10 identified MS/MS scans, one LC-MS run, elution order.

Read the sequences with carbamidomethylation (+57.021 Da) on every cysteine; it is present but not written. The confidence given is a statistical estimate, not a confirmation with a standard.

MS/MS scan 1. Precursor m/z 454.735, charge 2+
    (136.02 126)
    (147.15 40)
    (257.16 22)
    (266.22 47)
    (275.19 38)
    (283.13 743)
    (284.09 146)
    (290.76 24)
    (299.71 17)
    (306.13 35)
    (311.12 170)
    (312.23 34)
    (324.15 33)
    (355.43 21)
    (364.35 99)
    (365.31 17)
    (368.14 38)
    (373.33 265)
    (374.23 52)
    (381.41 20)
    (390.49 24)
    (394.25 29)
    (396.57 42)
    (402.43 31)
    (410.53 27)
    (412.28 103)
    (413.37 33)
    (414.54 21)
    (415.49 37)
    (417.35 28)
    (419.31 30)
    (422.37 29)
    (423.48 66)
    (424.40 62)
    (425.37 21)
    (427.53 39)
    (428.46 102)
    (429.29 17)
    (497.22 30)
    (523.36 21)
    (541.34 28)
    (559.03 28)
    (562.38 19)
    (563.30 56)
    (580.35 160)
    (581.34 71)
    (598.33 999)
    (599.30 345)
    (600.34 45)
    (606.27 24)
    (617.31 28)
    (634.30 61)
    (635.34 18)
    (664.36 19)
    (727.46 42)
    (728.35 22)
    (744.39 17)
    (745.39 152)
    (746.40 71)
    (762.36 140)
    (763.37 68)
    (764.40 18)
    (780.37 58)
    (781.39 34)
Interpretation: YFGEHKK - confident, 99%
Modifications: none
Explained peaks:
  147.15 y1
  257.16 y2-18
  275.19 y2
  283.13 a2
  311.12 b2
  364.35 y6-18(2+)
  368.14 b3
  373.33 y6(2+)
  394.25 y3-18
  412.28 y3
  413.37 y3 13C
  497.22 b4
  523.36 y4-18
  541.34 y4
  580.35 y5-18
  598.33 y5
  599.30 y5 13C
  606.27 a5
  634.30 b5
  635.34 b5 13C
  727.46 y6-18
  744.39 b6-18
  745.39 y6
  746.40 y6 13C
  762.36 b6
  763.37 b6 13C

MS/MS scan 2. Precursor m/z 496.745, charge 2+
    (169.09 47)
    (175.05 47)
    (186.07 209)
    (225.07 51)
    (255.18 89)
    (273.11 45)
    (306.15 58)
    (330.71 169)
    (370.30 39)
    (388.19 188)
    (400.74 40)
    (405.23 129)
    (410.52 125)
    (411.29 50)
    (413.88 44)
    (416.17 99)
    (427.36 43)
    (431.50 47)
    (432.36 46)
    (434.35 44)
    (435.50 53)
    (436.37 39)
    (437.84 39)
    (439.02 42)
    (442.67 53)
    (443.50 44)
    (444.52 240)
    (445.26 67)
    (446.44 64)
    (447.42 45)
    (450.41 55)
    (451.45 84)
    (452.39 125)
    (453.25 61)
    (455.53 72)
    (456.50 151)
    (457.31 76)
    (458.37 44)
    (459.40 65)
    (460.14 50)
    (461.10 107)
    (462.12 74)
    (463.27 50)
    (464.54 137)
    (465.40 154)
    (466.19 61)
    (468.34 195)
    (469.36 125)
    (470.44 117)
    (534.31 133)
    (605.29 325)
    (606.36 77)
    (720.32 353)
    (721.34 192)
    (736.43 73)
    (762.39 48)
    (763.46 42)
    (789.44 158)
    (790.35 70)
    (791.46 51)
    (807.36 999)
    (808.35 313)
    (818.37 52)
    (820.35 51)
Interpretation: GKSDAEVMR - confident, 99%
Modifications: none
Explained peaks:
  169.09 b2-17
  175.05 y1
  186.07 b2
  255.18 b3-18
  273.11 b3
  306.15 y2
  388.19 b4
  405.23 y3
  468.34 y8(2+)
  534.31 y4
  605.29 y5
  606.36 y5 13C
  720.32 y6
  721.34 y6 13C
  789.44 y7-18
  807.36 y7
  808.35 y7 13C
  818.37 b8

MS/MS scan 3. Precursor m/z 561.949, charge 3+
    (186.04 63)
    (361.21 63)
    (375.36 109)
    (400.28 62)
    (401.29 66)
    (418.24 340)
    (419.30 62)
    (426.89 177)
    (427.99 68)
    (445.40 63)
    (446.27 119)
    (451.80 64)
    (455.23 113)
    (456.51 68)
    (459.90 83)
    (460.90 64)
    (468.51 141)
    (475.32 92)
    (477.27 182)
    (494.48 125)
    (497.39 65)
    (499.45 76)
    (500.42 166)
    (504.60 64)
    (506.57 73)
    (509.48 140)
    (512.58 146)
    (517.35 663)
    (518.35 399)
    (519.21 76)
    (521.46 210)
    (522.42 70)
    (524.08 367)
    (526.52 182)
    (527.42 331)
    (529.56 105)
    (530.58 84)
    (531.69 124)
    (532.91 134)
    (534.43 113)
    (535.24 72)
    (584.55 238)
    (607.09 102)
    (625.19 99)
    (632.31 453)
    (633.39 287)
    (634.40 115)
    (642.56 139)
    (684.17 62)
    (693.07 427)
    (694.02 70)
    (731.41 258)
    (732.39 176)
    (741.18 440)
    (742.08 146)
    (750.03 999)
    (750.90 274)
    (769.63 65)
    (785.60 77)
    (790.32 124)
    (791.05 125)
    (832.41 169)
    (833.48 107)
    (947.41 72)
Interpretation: NANTAKHDTVDVPSSK - confident, 99%
Modifications: none
Explained peaks:
  186.04 b2
  400.28 y4-18
  418.24 y4
  419.30 y4 13C
  426.89 b8(2+)
  455.23 b5-17 or b13(3+)
  477.27 b9(2+)
  517.35 y5
  524.08 y15(3+)
  584.55 b11(2+)
  607.09 y11(2+)
  632.31 y6
  642.56 y12(2+)
  693.07 y13(2+)
  731.41 y7
  750.03 y14(2+)
  769.63 b15(2+)
  785.60 y15(2+)
  832.41 y8
  833.48 y8 13C
  947.41 y9

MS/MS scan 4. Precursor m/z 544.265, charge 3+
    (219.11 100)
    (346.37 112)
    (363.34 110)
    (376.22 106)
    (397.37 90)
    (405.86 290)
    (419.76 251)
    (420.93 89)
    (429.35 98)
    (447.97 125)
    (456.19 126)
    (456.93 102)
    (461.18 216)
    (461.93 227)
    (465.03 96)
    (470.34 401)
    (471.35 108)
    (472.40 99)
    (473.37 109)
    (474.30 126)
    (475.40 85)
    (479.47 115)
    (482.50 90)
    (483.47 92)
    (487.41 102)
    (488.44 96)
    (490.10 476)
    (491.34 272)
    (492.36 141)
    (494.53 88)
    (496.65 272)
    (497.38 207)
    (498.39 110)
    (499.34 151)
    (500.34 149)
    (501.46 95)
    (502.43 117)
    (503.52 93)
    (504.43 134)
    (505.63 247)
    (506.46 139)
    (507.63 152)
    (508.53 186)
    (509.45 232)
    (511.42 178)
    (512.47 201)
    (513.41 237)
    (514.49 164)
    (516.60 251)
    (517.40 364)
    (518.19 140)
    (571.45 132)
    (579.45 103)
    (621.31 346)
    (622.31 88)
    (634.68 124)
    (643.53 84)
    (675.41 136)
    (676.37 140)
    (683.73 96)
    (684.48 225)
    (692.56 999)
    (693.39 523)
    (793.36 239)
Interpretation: M(+15.99)VVQHNLTAMNSNR - confident, 99%
Modifications: oxidation on M1
Explained peaks:
  219.11 a2
  363.34 b6(2+)
  376.22 y3
  397.37 y7(2+)
  419.76 b7(2+)
  470.34 b8(2+)
  474.30 b4
  490.10 y4
  571.45 b10(2+)
  579.45 y10(2+)
  621.31 y5
  622.31 y5 13C
  643.53 y11(2+)
  692.56 y6 or y12(2+)
  793.36 y7

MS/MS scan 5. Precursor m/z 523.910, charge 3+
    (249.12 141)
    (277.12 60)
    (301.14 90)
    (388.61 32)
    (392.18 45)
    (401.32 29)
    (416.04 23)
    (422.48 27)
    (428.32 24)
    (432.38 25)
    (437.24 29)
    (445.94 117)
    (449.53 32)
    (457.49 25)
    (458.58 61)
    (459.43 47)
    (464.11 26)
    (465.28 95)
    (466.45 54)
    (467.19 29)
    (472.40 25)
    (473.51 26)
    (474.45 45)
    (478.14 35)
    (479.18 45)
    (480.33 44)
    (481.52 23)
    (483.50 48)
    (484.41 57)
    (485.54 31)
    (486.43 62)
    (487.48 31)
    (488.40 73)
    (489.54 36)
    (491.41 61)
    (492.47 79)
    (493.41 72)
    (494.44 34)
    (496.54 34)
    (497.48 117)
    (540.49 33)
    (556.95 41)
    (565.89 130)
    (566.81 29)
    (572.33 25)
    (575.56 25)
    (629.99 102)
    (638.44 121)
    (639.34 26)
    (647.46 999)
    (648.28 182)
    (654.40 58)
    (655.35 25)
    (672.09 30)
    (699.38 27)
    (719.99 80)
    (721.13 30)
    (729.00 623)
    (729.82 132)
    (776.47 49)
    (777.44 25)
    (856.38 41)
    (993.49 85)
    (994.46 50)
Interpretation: IYYHHSDYVGGMK - confident, 99%
Modifications: none
Explained peaks:
  249.12 a2
  277.12 b2
  491.41 y5
  497.48 y9(2+)
  565.89 y10(2+)
  647.46 y11(2+)
  654.40 y6
  655.35 y6 13C
  719.99 y12-18(2+)
  729.00 y12(2+)
  856.38 y8
  993.49 y9
  994.46 y9 13C

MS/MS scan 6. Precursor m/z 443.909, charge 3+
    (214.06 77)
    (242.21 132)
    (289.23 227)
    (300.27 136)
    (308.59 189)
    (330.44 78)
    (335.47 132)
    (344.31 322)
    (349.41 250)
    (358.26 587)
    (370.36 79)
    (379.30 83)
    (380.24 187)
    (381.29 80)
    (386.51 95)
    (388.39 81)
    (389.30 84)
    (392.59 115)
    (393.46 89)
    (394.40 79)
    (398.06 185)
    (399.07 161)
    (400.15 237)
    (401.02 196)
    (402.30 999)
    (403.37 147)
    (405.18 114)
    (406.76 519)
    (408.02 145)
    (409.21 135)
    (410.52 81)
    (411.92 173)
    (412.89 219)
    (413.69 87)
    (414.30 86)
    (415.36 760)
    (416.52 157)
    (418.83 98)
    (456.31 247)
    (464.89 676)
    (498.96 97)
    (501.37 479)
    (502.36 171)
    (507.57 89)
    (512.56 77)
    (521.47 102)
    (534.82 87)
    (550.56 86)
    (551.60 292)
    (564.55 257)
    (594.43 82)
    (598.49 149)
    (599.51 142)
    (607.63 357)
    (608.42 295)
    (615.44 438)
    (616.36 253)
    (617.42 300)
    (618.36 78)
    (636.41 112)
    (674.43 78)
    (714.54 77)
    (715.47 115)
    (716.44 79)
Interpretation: GGHHLNVNVLNR - confident, 99%
Modifications: none
Explained peaks:
  289.23 y2
  389.30 b4
  402.30 y3
  403.37 y3 13C
  464.89 b9(2+)
  501.37 y4
  512.56 b10-18(2+)
  521.47 b10(2+)
  615.44 y5
  714.54 y6
  715.47 b7

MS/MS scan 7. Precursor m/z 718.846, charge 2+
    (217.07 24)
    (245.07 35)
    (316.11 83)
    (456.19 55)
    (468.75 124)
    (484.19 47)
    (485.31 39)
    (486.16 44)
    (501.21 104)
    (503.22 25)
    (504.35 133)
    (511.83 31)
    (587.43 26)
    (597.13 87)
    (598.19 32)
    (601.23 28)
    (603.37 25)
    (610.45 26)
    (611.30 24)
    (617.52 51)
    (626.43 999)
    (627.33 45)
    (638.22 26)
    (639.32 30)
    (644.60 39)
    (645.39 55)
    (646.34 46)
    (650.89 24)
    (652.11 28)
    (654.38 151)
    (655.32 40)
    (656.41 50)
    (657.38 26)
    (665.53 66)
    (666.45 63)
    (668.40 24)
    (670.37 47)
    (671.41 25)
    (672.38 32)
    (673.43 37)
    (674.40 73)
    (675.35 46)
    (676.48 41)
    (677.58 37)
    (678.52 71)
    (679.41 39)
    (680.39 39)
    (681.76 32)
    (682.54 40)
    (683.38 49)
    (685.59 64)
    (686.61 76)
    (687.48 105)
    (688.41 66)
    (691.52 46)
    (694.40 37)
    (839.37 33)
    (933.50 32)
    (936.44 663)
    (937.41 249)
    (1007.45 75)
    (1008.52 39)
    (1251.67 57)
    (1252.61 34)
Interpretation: GQPFAPGANPMHGR - confident, 99%
Modifications: none
Explained peaks:
  468.75 y9(2+)
  484.19 b5-17
  501.21 b5
  504.35 y10(2+)
  597.13 y5
  626.43 y12(2+)
  638.22 b7-17
  655.32 b7
  839.37 y8
  936.44 y9
  1007.45 y10
  1008.52 y10 13C
  1251.67 y12
  1252.61 y12 13C

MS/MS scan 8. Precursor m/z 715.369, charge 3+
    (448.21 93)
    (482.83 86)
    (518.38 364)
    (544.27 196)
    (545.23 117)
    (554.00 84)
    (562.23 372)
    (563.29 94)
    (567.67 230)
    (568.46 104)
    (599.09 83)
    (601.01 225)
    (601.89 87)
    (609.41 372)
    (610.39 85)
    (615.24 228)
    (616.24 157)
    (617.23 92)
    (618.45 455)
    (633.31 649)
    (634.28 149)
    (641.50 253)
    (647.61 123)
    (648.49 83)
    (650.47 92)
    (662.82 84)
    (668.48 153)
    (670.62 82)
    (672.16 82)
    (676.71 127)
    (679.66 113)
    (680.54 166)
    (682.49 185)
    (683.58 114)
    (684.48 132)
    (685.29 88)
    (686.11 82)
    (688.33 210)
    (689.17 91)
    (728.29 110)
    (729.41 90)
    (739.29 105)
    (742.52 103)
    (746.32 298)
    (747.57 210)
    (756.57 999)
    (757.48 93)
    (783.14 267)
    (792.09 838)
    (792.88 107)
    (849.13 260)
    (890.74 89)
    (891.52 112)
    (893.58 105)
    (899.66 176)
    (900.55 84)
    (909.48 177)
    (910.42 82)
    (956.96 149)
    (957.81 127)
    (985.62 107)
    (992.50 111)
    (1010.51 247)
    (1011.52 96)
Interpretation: QGHVFVAPAGAVTYLANTDGR - confident, 99%
Modifications: none
Explained peaks:
  448.21 y4
  482.83 b10(2+)
  518.38 b11(2+)
  544.27 y5-18
  562.23 y5
  563.29 y5 13C
  609.41 b13-18(2+)
  618.45 b13(2+)
  633.31 y6
  634.28 y6 13C
  746.32 y7
  756.57 b15(2+)
  792.09 b16(2+)
  849.13 b17(2+)
  899.66 b18(2+)
  909.48 y8
  910.42 y8 13C
  956.96 b19(2+)
  985.62 b20(2+)
  992.50 y9-18
  1010.51 y9
  1011.52 y9 13C

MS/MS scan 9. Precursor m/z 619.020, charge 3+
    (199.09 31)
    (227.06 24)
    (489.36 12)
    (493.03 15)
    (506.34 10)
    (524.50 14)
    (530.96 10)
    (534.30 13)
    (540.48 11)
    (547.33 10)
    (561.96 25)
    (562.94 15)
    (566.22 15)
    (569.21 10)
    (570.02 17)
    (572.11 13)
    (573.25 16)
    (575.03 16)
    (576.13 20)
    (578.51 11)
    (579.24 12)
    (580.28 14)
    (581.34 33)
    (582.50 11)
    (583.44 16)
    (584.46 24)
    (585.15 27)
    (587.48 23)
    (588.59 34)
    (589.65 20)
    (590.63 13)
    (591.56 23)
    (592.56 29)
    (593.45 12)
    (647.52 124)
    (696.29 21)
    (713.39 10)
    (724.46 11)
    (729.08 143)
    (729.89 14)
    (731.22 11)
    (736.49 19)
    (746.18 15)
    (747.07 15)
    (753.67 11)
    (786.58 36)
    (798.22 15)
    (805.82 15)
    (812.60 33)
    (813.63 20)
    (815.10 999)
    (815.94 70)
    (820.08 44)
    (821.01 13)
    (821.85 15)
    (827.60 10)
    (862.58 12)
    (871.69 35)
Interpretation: LIGDYPVIGIRPTIDGR - fairly confident, 90%
Modifications: none
Explained peaks:
  199.09 a2
  227.06 b2
  581.34 y16(3+)
  647.52 y12(2+)
  729.08 y13(2+)
  786.58 y14(2+)
  812.60 b15(2+)
  815.10 y15(2+)

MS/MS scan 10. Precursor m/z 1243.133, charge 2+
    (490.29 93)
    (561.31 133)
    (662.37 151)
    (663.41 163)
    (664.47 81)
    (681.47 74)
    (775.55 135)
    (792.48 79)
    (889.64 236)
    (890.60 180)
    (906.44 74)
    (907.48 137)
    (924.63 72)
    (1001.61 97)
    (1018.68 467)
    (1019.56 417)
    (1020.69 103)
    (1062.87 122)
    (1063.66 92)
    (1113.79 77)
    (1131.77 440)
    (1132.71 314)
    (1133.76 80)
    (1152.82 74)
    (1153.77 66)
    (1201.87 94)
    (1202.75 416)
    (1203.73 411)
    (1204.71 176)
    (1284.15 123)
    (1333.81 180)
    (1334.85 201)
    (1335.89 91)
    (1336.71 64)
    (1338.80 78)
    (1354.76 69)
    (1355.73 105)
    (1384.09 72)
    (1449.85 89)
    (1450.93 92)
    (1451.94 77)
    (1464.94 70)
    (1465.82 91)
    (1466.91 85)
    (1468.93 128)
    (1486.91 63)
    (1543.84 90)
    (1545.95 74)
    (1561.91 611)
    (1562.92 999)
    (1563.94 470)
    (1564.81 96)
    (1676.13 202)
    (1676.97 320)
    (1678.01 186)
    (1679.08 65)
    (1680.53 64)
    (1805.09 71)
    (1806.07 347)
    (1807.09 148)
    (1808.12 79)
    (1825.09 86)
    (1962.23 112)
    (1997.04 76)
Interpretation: LFTYGVENPMMAIENLTATTLR - confident, 99%
Modifications: none
Explained peaks:
  490.29 y4
  561.31 y5
  662.37 y6
  663.41 b6-18
  664.47 b6-18 13C
  681.47 b6
  775.55 y7
  792.48 b7-18
  889.64 y8
  906.44 b8-18
  907.48 b8-17
  924.63 b8
  1001.61 y9-17
  1018.68 y9
  1062.87 y19(2+)
  1113.79 y10-18
  1131.77 y10
  1132.71 y10 13C
  1152.82 b10
  1153.77 b10 13C
  1202.75 y11
  1333.81 y12
  1354.76 b12
  1449.85 b13-18
  1464.94 y13
  1543.84 y14-18
  1561.91 y14
  1676.13 y15
  1805.09 y16

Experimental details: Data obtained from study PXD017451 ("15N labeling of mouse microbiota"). Stool protein extracted with SDS/urea buffer; day 0 light sample spiked 1:1 into each 15N-labelled sample; in-solution trypsin digestion; LC-MS/MS on LTQ Orbitrap Elite. Protease used: trypsin. The instrument was LTQ Orbitrap Elite, and the fragmentation method was CID. The fragment scans are low resolution (about ±0.5 m/z).